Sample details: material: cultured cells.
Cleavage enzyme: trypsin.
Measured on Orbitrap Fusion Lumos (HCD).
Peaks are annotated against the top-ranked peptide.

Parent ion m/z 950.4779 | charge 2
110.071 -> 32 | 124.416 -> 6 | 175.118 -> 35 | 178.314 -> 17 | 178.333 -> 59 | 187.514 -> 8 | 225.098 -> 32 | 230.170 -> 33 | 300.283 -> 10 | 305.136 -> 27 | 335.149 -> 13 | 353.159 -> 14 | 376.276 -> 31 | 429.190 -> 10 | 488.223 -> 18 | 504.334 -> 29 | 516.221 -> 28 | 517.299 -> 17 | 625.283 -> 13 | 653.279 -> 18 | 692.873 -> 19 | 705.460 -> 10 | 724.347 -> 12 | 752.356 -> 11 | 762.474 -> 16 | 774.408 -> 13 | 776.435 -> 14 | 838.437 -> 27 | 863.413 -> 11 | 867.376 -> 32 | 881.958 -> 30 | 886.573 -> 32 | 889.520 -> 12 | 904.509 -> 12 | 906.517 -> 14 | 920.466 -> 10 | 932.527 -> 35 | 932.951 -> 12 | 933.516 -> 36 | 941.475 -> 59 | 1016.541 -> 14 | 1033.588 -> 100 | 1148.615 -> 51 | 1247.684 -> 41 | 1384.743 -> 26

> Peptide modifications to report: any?
Yes, it carries a TMT 6/10/11-plex tag on K12.

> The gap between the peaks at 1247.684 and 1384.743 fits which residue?
Gap: 137.059 | Match: histidine (H) | Residue mass: 137.059

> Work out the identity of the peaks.
175.118 -> y1 +R | 889.520 -> y5 | 1033.588 -> y7 +GS | 517.299 -> y7(2+) | 1148.615 -> y8 +D | 1247.684 -> y9 +V | 1384.743 -> y10 +H | 692.873 -> y10(2+) | 774.408 -> y11(2+) +Y | 838.437 -> y12(2+) +Q | 881.958 -> y13(2+) +S | 225.098 -> b2 +HS | 353.159 -> b3 +Q | 516.221 -> b4 +Y | 653.279 -> b5 +H | 752.356 -> b6 +V | 867.376 -> b7 +D | 863.413 -> b13(2+) | 335.149 -> b3-18 | 488.223 -> a4 | 625.283 -> a5 | 941.475 -> parent-18(2+) | 429.190 -> internal QYH | 110.071 -> imm. H | 230.170 -> tag ion

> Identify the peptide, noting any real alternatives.
HSQYHVDGSLEK[+229.1629]DR, high, 99%

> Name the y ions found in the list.
y1, y5, y7, y8, y9, y10, y11, y12 and y13.

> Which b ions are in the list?
b2, b3, b4, b5, b6, b7 and b13.